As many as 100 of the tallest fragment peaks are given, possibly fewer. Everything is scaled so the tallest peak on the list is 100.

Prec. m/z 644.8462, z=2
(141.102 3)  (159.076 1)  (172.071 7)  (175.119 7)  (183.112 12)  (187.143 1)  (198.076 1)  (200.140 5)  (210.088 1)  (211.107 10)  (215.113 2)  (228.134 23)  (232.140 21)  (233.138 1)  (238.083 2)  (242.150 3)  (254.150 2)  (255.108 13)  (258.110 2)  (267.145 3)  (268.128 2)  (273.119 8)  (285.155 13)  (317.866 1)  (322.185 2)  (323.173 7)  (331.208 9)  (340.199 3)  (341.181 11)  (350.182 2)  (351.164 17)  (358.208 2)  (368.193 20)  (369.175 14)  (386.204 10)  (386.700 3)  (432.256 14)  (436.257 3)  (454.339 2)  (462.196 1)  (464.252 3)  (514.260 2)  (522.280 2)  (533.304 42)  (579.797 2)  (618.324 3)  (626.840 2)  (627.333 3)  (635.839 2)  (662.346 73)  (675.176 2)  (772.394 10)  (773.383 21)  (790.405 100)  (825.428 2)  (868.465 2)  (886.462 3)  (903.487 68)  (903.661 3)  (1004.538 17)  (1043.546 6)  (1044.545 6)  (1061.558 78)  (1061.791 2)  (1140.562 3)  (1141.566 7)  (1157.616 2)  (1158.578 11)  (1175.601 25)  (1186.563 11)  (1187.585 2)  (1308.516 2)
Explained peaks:
175.119  y1 +R
232.140  y2 +G
331.208  y3 +V
432.256  y4 +T
533.304  y5 +T
662.346  y6 +E
790.405  y7 +Q
903.487  y8 +L
1004.538  y9 +T
1061.558  y10 +G
1175.601  y11 +N
228.134  b2 +IN
285.155  b3 +G
386.204  b4 +T
215.113  y2-NH3
772.394  y7-H2O
773.383  y7-NH3
386.700  y7-H2O^2
886.462  y8-NH3
1043.546  y10-H2O
522.280  y10-H2O^2
1158.578  y11-NH3
211.107  b2-NH3
267.145  b3-H2O
268.128  b3-NH3
368.193  b4-H2O
369.175  b4-NH3
200.140  a2
358.208  a4
635.839  precursor-H2O^2
159.076  internal GT
172.071  internal NG
242.150  internal LQ
255.108  internal NGT-H2O
258.110  internal QE
273.119  internal NGT
1044.545  y10-H2O+i
Peptide: INGTLQETTVGR
P(correct): 99%
Modifications: none | Molecular formula: C53H93N17O20 | Monoisotopic mass: 1287.6783 Da | Explained intensity: 84% | Bonds covered: 11 of 11 | From protein: DNA-directed RNA polymerase subunit beta' (rpoC, Q6MJ10) | Protein's organism: Bdellovibrio bacteriovorus | Neutral mass: 1287.678 Da | Stretches of unproven order: none

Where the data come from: The sample: organism: Bdellovibrio bacteriovorus; material: cells; extract: whole cell extract; method: Q Exactive, HCD, 120 min gradient. Enzyme: trypsin. The technique used to fragment the peptides was HCD.